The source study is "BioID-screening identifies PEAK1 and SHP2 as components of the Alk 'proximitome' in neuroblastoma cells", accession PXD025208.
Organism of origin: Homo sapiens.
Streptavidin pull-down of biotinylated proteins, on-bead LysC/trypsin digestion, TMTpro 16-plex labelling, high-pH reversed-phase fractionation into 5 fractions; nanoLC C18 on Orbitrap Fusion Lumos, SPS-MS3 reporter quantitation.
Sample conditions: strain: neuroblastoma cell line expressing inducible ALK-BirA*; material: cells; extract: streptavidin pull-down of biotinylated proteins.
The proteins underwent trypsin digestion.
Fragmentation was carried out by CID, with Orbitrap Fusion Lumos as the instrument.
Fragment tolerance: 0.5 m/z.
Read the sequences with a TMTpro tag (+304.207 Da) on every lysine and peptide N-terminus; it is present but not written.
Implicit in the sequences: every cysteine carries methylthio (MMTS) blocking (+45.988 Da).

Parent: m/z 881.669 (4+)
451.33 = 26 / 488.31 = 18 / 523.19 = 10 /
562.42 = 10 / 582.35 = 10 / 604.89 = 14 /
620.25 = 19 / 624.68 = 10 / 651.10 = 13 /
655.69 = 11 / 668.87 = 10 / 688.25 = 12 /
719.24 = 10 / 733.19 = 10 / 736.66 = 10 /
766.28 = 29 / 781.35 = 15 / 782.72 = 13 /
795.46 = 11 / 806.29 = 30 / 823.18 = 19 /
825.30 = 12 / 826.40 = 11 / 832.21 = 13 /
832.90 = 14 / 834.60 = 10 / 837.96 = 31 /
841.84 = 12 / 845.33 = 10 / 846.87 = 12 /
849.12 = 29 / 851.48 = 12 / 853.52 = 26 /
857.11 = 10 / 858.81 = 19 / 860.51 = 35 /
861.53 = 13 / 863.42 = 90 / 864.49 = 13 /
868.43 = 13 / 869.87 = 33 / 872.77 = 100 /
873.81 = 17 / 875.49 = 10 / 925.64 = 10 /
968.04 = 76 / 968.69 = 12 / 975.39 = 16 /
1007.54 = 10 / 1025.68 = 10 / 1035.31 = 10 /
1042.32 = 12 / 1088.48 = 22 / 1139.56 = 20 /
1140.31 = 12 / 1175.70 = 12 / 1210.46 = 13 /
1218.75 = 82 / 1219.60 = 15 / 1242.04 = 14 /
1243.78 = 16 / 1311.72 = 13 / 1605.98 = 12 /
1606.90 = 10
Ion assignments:
845.33,y7
968.04,y18(2+)
1139.56,y21(2+)
1218.75,y23(2+)
620.25,b3
733.19,b4
975.39,b6
1088.48,b7
Suggested sequence: DEALQNISADDLPDSASQAAHPQDSAFSYR
Confidence in the match: probable
Alternatives: none
Mods: only the fixed ones
Calculated mass: 3522.6460 Da
Bond coverage: 7 of 29
Protein: GTPase-activating protein and VPS9 domain-containing protein 1 (GAPVD1, Q14C86)
Residues: 1089-1118
Organism: Homo sapiens
Measured neutral mass: 3522.647 Da
Residues the ladder does not order: D1-A3, Q5-N6, S8-A9, D10-L12, P13-Q23, D24-R30